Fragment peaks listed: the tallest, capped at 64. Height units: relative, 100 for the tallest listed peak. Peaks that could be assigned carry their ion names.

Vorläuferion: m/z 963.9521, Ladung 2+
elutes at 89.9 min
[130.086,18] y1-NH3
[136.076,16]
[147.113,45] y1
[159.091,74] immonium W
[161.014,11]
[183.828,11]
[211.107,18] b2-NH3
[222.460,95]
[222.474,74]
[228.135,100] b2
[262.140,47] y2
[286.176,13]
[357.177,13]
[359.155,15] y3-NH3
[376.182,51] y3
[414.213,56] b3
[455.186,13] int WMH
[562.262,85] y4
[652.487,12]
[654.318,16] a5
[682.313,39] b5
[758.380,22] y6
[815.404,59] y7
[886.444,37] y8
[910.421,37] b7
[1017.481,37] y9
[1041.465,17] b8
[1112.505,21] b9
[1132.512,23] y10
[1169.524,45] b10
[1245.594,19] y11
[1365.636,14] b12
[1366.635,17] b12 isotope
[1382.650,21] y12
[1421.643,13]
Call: VQWMHIDMAGPVWNDK (prob. 0.99)
Modified residues: none
Mass error: -1.0 ppm
Explained intensity: 79%
Backbone bonds with an ion: 13 of 15
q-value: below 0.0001
Source protein: Cytosol aminopeptidase domain-containing protein (KK1_024504, A0A151SFR0)
Protein positions: 531-546
Taxon: Cajanus cajan

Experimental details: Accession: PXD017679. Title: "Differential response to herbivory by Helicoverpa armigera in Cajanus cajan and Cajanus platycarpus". The origin of the sample is Cajanus cajan. Sample details: material: leaf. The protease here was trypsin. MS/MS acquired on Q Exactive HF.